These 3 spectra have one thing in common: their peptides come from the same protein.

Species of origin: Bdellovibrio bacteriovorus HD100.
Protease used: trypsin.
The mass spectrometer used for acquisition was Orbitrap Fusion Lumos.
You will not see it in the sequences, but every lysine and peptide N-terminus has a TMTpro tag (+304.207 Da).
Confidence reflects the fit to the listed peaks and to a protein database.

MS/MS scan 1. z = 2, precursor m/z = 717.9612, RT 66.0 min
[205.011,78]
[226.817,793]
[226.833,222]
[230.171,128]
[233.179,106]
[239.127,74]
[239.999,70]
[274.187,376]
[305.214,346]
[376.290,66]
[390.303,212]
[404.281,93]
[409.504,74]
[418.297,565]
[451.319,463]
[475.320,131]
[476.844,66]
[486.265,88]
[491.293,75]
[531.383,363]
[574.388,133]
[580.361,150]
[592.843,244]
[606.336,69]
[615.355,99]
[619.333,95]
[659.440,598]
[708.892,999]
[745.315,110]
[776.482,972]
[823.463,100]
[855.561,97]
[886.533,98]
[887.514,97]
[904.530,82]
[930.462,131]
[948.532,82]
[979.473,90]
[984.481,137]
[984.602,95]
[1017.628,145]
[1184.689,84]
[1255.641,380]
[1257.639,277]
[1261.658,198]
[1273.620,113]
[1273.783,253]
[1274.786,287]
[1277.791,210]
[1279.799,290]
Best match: LLQPVEK (confidence 0.98)
Peak assignments: 305.214 (whole tag); 390.303 (a1); 418.297 (b1); 451.319 (y1); 531.383 (b2); 580.361 (y2); 659.440 (b3); 776.482 (y4); 855.561 (b5); 886.533 (y5-H2O); 887.514 (y5-NH3); 984.602 (b6); 1017.628 (y6)

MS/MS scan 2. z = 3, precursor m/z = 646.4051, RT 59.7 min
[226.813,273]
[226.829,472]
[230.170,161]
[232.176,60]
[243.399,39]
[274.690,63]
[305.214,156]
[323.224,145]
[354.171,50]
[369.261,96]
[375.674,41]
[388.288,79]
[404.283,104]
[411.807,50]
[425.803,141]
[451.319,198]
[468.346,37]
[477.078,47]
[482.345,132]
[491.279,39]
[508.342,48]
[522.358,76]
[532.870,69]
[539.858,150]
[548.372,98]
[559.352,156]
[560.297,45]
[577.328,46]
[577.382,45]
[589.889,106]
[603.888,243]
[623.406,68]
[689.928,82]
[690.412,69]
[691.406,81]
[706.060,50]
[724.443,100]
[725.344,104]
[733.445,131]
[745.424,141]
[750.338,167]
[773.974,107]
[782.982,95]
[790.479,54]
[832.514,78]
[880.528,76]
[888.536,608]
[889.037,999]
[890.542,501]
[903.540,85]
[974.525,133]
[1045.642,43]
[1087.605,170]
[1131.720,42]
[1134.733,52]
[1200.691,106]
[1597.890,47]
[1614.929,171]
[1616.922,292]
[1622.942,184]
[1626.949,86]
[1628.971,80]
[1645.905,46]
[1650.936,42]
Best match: KILTQGESVVVR (confidence 0.99)
Peak assignments: 305.214 (whole tag); 369.261 (b1^2+); 425.803 (b2^2+); 482.345 (b3^2+); 532.870 (b4^2+); 559.352 (y5); 689.928 (b7^2+); 724.443 (b8-H2O^2+); 733.445 (b8^2+); 745.424 (y7); 773.974 (b9-H2O^2+); 782.982 (b9^2+); 832.514 (b10^2+); 974.525 (y9); 1087.605 (y10); 1200.691 (y11)

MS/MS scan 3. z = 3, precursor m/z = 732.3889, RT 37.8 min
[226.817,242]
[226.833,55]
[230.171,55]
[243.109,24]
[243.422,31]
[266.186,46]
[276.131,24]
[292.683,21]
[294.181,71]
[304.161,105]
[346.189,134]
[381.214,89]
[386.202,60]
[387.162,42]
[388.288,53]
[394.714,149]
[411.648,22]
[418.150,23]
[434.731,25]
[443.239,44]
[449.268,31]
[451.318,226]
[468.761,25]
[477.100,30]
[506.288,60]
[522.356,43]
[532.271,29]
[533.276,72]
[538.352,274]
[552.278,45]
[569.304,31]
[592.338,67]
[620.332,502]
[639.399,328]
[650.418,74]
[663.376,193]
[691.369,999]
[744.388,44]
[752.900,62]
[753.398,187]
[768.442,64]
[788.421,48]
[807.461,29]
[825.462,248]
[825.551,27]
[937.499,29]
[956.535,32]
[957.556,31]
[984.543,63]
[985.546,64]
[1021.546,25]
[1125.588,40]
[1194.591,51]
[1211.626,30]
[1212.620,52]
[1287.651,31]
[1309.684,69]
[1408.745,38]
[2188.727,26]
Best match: GSGNAPPVSGNQGETSK (confidence 0.99)
Peak assignments: 243.109 (internal NQ); 294.181 (internal PPV); 381.214 (internal PPVS); 387.162 (internal SGNQ); 449.268 (b2); 451.318 (y1); 506.288 (b3); 538.352 (y2); 552.278 (internal PPVSGN); 592.338 (a4); 620.332 (b4); 639.399 (y3); 663.376 (a5); 691.369 (b5); 744.388 (y12-NH3^2+); 752.900 (y12^2+); 768.442 (y4); 788.421 (b6); 825.462 (y5); 984.543 (b8); 985.546 (b8 iso1); 1194.591 (y9-NH3); 1211.626 (y9)

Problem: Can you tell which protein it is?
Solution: FecR protein domain-containing protein (Bd3031, Q6MIW4).

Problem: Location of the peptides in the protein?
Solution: KILTQGESVVVR (181-192), GSGNAPPVSGNQGETSK (195-211), LLQPVEK (226-232).

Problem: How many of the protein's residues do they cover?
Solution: Together they cover 36 out of 1000 residues (4%).